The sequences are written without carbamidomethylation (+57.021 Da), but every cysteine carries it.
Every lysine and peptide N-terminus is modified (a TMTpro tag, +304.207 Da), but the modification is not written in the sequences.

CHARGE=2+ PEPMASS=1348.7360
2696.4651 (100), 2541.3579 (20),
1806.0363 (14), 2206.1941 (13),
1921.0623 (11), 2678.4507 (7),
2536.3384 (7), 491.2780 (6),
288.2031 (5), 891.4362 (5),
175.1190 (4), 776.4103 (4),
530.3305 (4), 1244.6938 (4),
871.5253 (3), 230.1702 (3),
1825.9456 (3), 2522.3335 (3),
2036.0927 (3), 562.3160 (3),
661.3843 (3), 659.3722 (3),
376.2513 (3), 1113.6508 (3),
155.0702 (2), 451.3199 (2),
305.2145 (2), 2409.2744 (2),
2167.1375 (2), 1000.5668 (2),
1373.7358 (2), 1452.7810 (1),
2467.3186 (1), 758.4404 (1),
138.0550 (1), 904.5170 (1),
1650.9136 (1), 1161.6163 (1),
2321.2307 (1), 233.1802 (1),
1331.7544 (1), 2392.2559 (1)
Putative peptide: ADAVDDKEMLELVELEIR (0.99)
PTMs: only the fixed ones | Formula: C105[13C]14H200N24[15N]4O39S | Theoretical neutral mass: 2695.4599 Da | Error: -0.9 ppm | Cleavages seen: 16 of 17 | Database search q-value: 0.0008 | Protein match: Elongation factor Tu (TUFM, A0A9F2NV72) | Observed mass: 2695.457 Da | Order taken from the database: L15-E16
Fragment matches: 175.1190 y1, 288.2031 y2, 305.2145 intact tag, 376.2513 b1, 491.2780 b2, 530.3305 y4, 562.3160 b3, 659.3722 y5, 661.3843 b4, 758.4404 y6, 776.4103 b5, 871.5253 y7, 891.4362 b6, 1000.5668 y8, 1113.6508 y9, 1244.6938 y10, 1373.7358 y11, 1452.7810 b8, 1806.0363 y12, 1825.9456 b11, 1921.0623 y13, 2036.0927 y14, 2167.1375 b14, 2206.1941 y16, 2321.2307 y17, 2392.2559 b16-NH3, 2409.2744 b16, 2522.3335 b17, 2696.4651 p

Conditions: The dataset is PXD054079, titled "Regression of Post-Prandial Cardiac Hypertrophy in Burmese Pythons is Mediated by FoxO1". Sample origin: Python bivittatus. The sample: material: heart ventricle tissue; mixed: pooled feeding timepoints (TMT multiplex). The protein sample was treated with trypsin for digestion. Instrument used: Q Exactive HF-X. Fragment m/z values are singly charged equivalents where a charge could be assigned, and as recorded otherwise.